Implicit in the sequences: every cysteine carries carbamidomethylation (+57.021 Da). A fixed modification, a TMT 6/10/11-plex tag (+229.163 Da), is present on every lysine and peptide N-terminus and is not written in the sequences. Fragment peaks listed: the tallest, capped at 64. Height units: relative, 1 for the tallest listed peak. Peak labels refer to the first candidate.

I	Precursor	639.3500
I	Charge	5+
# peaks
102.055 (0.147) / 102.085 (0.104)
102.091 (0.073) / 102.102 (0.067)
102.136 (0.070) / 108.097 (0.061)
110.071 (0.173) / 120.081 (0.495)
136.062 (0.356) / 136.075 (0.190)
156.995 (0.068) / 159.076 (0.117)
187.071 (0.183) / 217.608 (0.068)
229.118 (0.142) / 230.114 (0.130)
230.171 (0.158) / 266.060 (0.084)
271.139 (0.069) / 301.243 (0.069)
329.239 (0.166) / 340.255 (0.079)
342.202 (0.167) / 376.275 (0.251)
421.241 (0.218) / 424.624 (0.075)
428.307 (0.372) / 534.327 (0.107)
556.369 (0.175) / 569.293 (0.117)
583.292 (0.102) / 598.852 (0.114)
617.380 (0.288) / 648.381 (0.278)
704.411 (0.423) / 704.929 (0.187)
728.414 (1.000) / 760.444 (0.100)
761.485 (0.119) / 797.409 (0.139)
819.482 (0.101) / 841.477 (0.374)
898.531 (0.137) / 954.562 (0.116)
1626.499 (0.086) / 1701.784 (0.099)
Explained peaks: y1 +K (376.275) | y4 +GPS (617.380) | y5 +S (704.411) | y6 +H (841.477) | y6++ (421.241) | y7 +L (954.562) | y8++ +I (534.327) | y9++ +E (598.852) | y10++ +V (648.381) | y11++ +I (704.929) | y13++ +TQ (819.482) | b1 +V (329.239) | b2 +V (428.307) | b3 +Q (556.369) | b5 +GD (728.414) | b7 +IG (898.531) | y12-NH3++ (760.444) | a1 (301.243) | GE-CO internal (159.076) | GE internal (187.071) | DI internal (229.118) | TQ internal (230.114) | IVE internal (342.202) | E immonium (102.055) | H immonium (110.071) | whole tag (230.171)
Best hit: VVQGDIGEANEDVTQIVEILHSGPSK (very strong, 99%)
Share of listed intensity explained: 69%
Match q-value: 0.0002
Protein match: ATP-dependent RNA helicase DDX42 (Ddx42, A0A8I5ZLP6)
Location: 513-538
Organism: Rattus norvegicus
Measured neutral mass: 3191.714 Da

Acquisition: Sample species: Rattus norvegicus. Sample conditions: strain: INS-1E; material: cell lysate; medium: Krebs-Ringer bicarbonate HEPES buffer; extract: TiO2 phosphopeptide-enriched; multiplexed conditions: high glucose 16.7 mM and low glucose 2.5 mM at 5, 30 and 60 min. Digestion enzyme: trypsin. Acquisition was done on LTQ Orbitrap Elite.